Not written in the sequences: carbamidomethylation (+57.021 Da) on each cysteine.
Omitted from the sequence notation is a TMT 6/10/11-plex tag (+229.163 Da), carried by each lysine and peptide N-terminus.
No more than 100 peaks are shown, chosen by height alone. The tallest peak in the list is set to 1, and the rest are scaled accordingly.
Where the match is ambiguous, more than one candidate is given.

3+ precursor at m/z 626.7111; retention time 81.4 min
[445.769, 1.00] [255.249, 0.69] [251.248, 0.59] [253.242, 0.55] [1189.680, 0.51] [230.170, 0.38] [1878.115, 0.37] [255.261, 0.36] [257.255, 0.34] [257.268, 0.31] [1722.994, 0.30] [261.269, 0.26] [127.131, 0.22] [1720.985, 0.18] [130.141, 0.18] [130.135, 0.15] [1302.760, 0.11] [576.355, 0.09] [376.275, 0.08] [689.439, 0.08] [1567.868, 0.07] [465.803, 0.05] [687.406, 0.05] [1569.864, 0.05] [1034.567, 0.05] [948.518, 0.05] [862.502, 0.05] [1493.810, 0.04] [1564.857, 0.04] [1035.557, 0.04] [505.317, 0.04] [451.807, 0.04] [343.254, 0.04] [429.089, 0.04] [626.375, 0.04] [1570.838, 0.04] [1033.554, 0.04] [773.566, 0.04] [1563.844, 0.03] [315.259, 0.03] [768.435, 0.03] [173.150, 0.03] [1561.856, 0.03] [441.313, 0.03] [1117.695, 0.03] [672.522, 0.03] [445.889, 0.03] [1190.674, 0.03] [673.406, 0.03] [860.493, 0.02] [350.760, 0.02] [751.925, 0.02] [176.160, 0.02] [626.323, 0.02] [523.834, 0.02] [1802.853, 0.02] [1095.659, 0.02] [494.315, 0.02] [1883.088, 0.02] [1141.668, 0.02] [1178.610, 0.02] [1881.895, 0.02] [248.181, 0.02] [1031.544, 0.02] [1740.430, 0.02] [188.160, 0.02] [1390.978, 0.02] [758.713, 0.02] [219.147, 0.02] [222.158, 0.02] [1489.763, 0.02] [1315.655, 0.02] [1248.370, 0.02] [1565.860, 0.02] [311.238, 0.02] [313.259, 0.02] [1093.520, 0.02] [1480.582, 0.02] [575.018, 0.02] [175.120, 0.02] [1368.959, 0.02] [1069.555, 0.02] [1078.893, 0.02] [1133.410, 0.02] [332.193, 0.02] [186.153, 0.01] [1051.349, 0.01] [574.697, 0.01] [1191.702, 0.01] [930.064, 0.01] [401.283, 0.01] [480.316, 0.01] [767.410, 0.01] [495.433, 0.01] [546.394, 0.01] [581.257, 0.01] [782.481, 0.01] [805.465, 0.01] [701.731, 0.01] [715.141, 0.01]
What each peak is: 1189.680 is b(7) | 230.170 is cleaved tag | 1878.115 is parent | 127.131 is tag reporter | 130.141 is tag reporter | 130.135 is tag reporter | 1302.760 is b(8) | 576.355 is y(3) | 376.275 is y(1) | 689.439 is y(4) | 465.803 is b(4)^2 | 687.406 is b(9)^2 | 948.518 is y(7) | 505.317 is y(2) | 343.254 is b(1) | 773.566 is a(3) | 315.259 is a(1) | 768.435 is y(10)^2 | 672.522 is a(2) | 1190.674 is b(7)+i | 350.760 is b(2)^2 | 751.925 is b(10)^2 | 494.315 is b(5)^2 | 1178.610 is y(9) | 401.283 is b(3)^2
What it could be:
  LKTEGSDLAEK: 0.99
Chemical formula: C74[13C]12H147N16[15N]3O26 | Monoisotopic mass: 1877.1078 Da | Precursor mass error: +1.9 ppm | Explained intensity: 30% | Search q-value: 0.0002 | Order taken from the database: S6-D7

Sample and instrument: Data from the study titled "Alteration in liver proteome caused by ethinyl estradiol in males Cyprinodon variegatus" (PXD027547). The sample was taken from Cyprinodon variegatus. Experimental condition: run type: fraction series; material: liver; sex: male; TMT mix: 5 ethinyl estradiol 100 ng/L pools and 5 solvent control (DMSO) pools; time: 7 days exposure. Proteins were subjected to digestion with trypsin. Instrument | LTQ Orbitrap Elite.